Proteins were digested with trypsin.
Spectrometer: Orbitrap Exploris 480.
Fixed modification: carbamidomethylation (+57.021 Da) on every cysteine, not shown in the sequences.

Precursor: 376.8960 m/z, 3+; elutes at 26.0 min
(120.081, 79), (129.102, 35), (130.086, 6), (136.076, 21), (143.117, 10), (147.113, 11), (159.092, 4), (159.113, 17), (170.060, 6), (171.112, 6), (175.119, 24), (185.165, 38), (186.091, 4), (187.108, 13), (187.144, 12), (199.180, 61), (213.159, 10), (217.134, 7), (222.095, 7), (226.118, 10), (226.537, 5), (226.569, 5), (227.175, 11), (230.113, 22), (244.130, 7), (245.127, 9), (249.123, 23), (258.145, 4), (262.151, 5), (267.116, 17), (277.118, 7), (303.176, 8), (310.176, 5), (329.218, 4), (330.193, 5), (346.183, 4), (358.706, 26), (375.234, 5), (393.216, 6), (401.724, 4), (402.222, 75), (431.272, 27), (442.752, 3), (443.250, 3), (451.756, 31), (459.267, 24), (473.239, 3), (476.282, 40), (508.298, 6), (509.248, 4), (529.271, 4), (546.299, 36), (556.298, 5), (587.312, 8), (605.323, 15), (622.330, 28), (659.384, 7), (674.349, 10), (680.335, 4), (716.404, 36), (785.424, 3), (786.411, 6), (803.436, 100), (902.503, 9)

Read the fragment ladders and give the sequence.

From precursor m/z 376.8960 and charge 3+, the neutral mass comes to 1127.666 Da.

The y-ion series, read from the C-terminus, with a start of 19.018 (water plus a proton):
y1 175.119: +156.101 = R
y2 303.176: +128.057 = Q
y3 431.272: +128.096 = K
y4 546.299: +115.027 = D
y5 659.384: +113.085 = L/I
y6 716.404: +57.020 = G
y7 803.436: +87.032 = S
y8 902.503: +99.067 = V
Going from the last y ion to the whole peptide (MH+): 226.17 = possibly L/I + L/I

Putting the steps together: (226.17 Da)VSGLDKQR. This is not a full sequence. L stands for leucine or isoleucine, which have the same mass.

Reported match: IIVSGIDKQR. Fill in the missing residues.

II accounts for the 226.17 gap (calc. 226.168).
Total: 1127.666 Da calculated, 1127.666 Da from the precursor.

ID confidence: 0.99
Assignments:
- 175.119: y(1)+
- 303.176: y(2)+
- 431.272: y(3)+
- 546.299: y(4)+
- 659.384: y(5)+
- 330.193: y(5)++
- 716.404: y(6)+
- 358.706: y(6)++
- 803.436: y(7)+
- 402.222: y(7)++
- 902.503: y(8)+
- 451.756: y(8)++
- 508.298: y(9)++
- 227.175: b(2)+
- 529.271: y(4)-NH3+
- 785.424: y(7)-H2O+
- 786.411: y(7)-NH3+
- 393.216: y(7)-H2O++
- 442.752: y(8)-H2O++
- 199.180: a(2)+
- 143.117: internal GI-CO
- 159.113: internal VS-CO
- 171.112: internal GI
- 185.165: internal IV-CO
- 187.108: internal VS
- 213.159: internal IV
- 244.130: internal DK
- 258.145: internal SGI
- 443.250: y(8)-H2O++ M+1